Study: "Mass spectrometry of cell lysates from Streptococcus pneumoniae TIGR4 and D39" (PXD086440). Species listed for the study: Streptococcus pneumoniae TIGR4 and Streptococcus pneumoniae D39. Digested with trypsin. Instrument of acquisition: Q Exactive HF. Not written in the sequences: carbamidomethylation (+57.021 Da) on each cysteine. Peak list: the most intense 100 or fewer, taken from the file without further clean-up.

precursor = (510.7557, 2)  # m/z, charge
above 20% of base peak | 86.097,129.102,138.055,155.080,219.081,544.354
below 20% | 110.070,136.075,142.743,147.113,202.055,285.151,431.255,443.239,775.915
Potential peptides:
1. AM[+15.9949]EELGNLK (prob. 99%)
Chemical formula: C42H73N11O16S
Calculated monoisotopic mass: 1019.4957 Da
Precursor mass error: +1.1 ppm
Cleavages seen: 4 of 8
Source protein: UPF0371 protein SPD_0310 (SPD_0310, Q04MC1)
Protein positions: 447-455
Protein's organism: Streptococcus pneumoniae
Residues the ladder does not order: A1-M2, G6-L8
Fragment matches:
y_1	147.113
y_4	431.255
y_5	544.354
b_2	219.081
y_1-18	129.102
b_2-64	155.080
immonium L/I	86.097